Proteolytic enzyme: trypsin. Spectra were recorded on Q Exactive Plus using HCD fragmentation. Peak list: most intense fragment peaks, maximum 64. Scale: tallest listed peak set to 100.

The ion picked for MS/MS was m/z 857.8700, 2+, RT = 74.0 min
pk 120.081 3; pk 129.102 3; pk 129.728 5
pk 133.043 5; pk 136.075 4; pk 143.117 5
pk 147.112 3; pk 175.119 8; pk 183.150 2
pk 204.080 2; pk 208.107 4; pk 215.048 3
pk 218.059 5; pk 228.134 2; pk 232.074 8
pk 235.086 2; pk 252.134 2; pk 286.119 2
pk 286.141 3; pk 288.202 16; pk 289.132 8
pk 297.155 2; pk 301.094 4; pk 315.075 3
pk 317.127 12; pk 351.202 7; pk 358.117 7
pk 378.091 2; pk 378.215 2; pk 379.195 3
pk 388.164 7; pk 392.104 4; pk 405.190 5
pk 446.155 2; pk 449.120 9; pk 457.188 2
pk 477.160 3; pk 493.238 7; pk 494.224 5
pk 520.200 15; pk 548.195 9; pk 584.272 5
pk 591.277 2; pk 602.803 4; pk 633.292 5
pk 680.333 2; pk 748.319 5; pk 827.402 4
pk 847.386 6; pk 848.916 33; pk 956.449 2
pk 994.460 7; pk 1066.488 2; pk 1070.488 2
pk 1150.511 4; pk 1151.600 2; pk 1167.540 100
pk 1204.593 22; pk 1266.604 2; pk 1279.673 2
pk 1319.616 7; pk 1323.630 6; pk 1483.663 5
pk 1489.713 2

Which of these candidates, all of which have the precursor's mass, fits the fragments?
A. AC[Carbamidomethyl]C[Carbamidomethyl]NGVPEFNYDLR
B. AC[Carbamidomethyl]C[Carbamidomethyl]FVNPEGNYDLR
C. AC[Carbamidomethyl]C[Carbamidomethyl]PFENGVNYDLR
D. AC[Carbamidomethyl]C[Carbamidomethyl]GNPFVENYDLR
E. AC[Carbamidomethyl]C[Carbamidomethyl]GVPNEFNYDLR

AC[Carbamidomethyl]C[Carbamidomethyl]GVPNEFNYDLR, option E.

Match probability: 0.99
What each peak is: imm. F 120.081 | imm. C(cam) 133.043 | imm. Y 136.075 | y1 175.119 | a2 204.080 | internal-C[Carbamidomethyl]G 218.059 | b2 232.074 | y2 288.202 | internal-C[Carbamidomethyl]GV 317.127 | internal-C[Carbamidomethyl]C[Carbamidomethyl]G 378.091 | b3 392.104 | internal-C[Carbamidomethyl]C[Carbamidomethyl]GV 477.160 | a5 520.200 | b5 548.195 | y9++ 584.272 | y5 680.333 | y6 827.402 | y7 956.449 | y8 1070.488 | y9-NH3 1150.511 | y9 1167.540 | y10 1266.604 | y11 1323.630 | y12 1483.663